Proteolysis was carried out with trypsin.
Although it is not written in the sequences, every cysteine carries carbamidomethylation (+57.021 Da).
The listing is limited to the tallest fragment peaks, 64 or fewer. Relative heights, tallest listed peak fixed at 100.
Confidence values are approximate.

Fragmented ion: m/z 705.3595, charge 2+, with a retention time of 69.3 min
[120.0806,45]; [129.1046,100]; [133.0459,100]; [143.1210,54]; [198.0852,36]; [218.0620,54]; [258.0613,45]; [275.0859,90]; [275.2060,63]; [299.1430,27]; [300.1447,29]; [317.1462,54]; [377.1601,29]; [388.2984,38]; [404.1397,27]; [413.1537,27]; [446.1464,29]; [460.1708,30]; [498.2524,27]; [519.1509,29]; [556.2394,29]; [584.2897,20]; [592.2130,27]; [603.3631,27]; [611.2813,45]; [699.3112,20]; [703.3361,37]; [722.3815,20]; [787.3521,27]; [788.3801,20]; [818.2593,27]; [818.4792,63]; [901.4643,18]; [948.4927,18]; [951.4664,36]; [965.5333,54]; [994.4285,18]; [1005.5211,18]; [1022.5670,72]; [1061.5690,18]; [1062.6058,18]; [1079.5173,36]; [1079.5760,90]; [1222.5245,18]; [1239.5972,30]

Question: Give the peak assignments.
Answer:
275.2060	y2
388.2984	y3
818.4792	y7
965.5333	y8
1022.5670	y9
1079.5760	y10
1239.5972	y11
948.4927	y8-NH3
1005.5211	y9-NH3
1061.5690	y10-H2O
317.1462	internal TNT
120.0806	imm. F

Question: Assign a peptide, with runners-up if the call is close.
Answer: GLCGGFNTNTIKK, 99%

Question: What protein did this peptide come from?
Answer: ATP synthase gamma chain (atpG, P56082, Helicobacter pylori), residues 94 to 106.

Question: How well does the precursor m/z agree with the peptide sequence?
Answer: A theoretical m/z of 705.3639 puts the error at -6.3 ppm.